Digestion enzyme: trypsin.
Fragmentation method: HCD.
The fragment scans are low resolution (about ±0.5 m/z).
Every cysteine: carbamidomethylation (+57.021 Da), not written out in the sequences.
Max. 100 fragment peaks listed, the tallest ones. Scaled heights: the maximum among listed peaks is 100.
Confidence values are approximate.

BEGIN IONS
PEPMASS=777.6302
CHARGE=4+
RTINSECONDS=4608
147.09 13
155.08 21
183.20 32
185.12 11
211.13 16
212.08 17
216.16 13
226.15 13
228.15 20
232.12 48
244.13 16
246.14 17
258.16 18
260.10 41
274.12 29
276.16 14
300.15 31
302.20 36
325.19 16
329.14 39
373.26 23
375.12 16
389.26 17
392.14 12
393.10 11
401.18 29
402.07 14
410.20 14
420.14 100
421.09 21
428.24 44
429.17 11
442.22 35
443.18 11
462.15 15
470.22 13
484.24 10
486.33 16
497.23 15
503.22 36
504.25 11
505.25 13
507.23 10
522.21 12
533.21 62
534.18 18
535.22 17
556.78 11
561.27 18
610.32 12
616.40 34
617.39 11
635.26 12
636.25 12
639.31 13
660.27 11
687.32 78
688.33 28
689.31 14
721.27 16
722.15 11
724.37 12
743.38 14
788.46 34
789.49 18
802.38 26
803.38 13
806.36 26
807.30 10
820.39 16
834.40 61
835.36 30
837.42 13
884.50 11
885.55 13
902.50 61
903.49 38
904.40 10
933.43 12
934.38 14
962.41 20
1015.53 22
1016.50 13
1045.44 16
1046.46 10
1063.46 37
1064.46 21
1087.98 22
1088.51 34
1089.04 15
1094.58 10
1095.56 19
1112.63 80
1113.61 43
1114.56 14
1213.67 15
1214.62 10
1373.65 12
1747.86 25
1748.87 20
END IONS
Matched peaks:
- y1+ +K, 147.09
- y2+ +E, 276.16
- y3+ +L, 389.26
- y4+ +N, 503.22
- y5+ +L, 616.40
- y7+ +TA, 788.46
- y8+ +N, 902.50
- y9+ +L, 1015.53
- y10+ +P, 1112.63
- y10++, 556.78
- y11+ +T, 1213.67
- y12+ +C, 1373.65
- y15+ +PNY, 1747.86
- y19++, 1088.51
- b2+ +CV, 260.10
- b3+ +C, 420.14
- b4+ +L, 533.21
- b7+ +PGF, 834.40
- b8+ +V, 933.43
- y2-H2O+, 258.16
- y8-H2O+, 884.50
- y10-NH3+, 1095.56
- a2+, 232.12
- a3+, 392.14
- a4+, 505.25
- a7+, 806.36
- b6+ or y6+, 687.32
- y10-H2O+ or b19-H2O++, 1094.58
- b3+ isotope, 421.09
- y4+ isotope, 504.25
- b4+ isotope, 534.18
- y5+ isotope, 617.39
- y7+ isotope, 789.49
- b7+ isotope, 835.36
- y8+ isotope, 903.49
- y9+ isotope, 1016.50
- y10+ isotope, 1113.61
- y11+ isotope, 1214.62
- y15+ isotope, 1748.87
Rank 1: CVCLPGFVPSDKPNYCTPLNTALNLEK
Match confidence: very high, 99%
Modifications: only the fixed ones | Molecular formula: C136H215N35O42S3 | Monoisotopic mass: 3106.4926 Da | Precursor mass error: -0.3 ppm | Explained intensity: 51% | Observed mass: 3106.492 Da